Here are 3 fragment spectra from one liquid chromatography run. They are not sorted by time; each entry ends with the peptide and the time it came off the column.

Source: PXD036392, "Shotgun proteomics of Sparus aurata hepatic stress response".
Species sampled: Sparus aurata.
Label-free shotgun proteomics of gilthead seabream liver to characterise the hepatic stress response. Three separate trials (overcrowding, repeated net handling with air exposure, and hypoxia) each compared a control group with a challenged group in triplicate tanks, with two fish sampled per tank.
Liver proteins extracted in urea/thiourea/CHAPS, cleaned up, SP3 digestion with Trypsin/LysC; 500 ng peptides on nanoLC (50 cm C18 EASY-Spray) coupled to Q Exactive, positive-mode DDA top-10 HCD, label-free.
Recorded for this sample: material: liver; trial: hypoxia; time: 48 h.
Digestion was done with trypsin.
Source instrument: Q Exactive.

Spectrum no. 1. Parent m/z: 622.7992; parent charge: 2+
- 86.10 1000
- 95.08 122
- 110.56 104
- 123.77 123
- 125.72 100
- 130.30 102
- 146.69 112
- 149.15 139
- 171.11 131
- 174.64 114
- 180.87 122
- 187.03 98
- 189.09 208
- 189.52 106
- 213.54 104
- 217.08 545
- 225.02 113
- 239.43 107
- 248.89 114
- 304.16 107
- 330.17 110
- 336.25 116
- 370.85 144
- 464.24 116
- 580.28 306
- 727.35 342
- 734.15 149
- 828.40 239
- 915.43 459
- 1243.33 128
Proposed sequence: TDLSTFYQNR
Assignment confidence: 99%
Next best: nothing close
Labelled peaks: 86.10 (imm(L/I)); 217.08 (b2); 915.43 (y7); 727.35 (y5); 580.28 (y4); 828.40 (y6); 189.09 (a2); 330.17 (b3)
Eluted at 69.2 min

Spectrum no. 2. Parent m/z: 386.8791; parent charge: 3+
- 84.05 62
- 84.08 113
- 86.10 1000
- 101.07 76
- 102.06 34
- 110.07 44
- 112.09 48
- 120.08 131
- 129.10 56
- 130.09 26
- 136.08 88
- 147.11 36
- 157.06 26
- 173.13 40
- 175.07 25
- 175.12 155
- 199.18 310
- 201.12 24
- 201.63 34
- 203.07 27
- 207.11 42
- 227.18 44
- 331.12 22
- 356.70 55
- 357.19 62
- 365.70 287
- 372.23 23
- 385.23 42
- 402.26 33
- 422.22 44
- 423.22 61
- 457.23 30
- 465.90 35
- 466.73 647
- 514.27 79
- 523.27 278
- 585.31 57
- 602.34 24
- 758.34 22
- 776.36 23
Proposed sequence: LLSDQAEARR
Assignment confidence: 99%
Next best: nothing close
Labelled peaks: 86.10 (imm(L/I)); 466.73 (y8++); 199.18 (a2); 365.70 (y6++); 523.27 (y9++); 175.12 (y1); 514.27 (y4-NH3); 101.07 (imm(Q)); 357.19 (y6-NH3++); 84.05 (imm(E-H2O)); 423.22 (y7++); 585.31 (y5-NH3); 356.70 (y6-H2O++); 112.09 (imm(R-NH3)); 227.18 (b2); 385.23 (y3-NH3); 173.13 (internal-LS-CO); 102.06 (imm(E)); 201.63 (y3++); 402.26 (y3); 203.07 (internal-SD); 175.07 (internal-SD-CO); 201.12 (internal-LS); 602.34 (y5); 331.12 (internal-SDQ)
Eluted at 20.5 min

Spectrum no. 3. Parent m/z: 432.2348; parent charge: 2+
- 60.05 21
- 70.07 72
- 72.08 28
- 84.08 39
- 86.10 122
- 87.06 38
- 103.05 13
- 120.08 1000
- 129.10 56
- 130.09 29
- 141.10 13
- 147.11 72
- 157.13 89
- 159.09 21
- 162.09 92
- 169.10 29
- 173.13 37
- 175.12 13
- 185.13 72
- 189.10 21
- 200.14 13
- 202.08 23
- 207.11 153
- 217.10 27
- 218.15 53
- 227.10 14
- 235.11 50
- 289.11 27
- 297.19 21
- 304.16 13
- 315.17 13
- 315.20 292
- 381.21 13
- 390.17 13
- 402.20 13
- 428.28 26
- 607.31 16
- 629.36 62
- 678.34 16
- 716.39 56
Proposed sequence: FSSNLPAK
Assignment confidence: 99%
Next best: nothing close
Labelled peaks: 120.08 (imm(F)); 315.20 (y3); 207.11 (a2); 86.10 (imm(L/I)); 147.11 (y1); 70.07 (imm(P)); 629.36 (y6); 716.39 (y7); 129.10 (y1-H2O); 218.15 (y2); 235.11 (b2); 84.08 (imm(K-NH3)); 87.06 (imm(N)); 130.09 (y1-NH3); 169.10 (internal-PA); 217.10 (b2-H2O); 289.11 (internal-SSN); 428.28 (y4); 202.08 (internal-SN); 297.19 (y3-H2O); 60.05 (imm(S)); 141.10 (internal-PA-CO); 315.17 (internal-SNL); 200.14 (y2-H2O); 402.20 (internal-SSNL)
Eluted at 27.4 min